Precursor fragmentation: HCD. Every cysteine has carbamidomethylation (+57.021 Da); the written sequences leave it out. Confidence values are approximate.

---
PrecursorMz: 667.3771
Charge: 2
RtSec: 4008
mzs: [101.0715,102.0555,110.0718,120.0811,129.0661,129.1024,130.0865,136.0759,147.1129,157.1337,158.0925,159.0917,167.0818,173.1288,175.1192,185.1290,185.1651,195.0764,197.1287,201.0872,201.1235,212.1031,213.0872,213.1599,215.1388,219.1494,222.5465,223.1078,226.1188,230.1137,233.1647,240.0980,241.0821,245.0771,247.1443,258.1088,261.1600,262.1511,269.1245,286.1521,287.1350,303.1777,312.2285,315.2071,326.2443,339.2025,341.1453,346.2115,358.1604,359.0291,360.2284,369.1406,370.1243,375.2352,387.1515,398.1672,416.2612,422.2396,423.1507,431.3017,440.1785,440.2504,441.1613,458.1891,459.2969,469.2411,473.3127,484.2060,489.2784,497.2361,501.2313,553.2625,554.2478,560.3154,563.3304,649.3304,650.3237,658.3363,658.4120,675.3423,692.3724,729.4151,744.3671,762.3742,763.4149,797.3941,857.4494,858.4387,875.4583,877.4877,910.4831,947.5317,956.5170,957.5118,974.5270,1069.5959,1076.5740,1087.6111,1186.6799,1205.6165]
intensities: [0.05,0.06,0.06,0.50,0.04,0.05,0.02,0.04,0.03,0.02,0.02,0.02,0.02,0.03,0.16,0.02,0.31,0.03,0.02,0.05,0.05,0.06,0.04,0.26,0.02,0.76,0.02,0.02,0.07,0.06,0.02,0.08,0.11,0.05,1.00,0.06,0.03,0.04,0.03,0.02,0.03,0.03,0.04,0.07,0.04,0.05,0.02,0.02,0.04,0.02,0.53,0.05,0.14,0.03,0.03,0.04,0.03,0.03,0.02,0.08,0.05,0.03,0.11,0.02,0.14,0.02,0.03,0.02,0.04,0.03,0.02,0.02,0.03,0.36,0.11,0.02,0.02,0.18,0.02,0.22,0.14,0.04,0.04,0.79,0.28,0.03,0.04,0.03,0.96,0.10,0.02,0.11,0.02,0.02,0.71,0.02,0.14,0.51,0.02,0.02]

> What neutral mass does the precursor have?
The value is 1332.740 Da, the product of (m/z − 1.00728) and 2.

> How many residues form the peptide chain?
12 residues in total.

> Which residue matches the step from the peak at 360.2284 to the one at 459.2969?
Gap: 99.0685 | Match: valine (V) | Residue mass: 99.0684

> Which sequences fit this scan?
- FVIVLSDANLSR	99%

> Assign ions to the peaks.
mz,ion
120.08,F immonium
158.09,y_1-NH3
173.13,LS-CO internal
175.12,y_1
185.17,VI-CO internal
201.12,LS internal
213.16,VI internal
219.15,a_2
247.14,b_2
262.15,y_2
312.23,VIV internal
326.24,IVL internal
360.23,b_3
375.24,y_3
431.30,a_4
459.30,b_4
489.28,y_4
560.32,y_5
675.34,y_6
744.37,y_7-H2O
762.37,y_7
857.45,y_8-H2O
858.44,y_8-NH3
875.46,y_8
956.52,y_9-H2O
957.51,y_9-H2O 13C
974.53,y_9
1069.60,y_10-H2O
1087.61,y_10
1186.68,y_11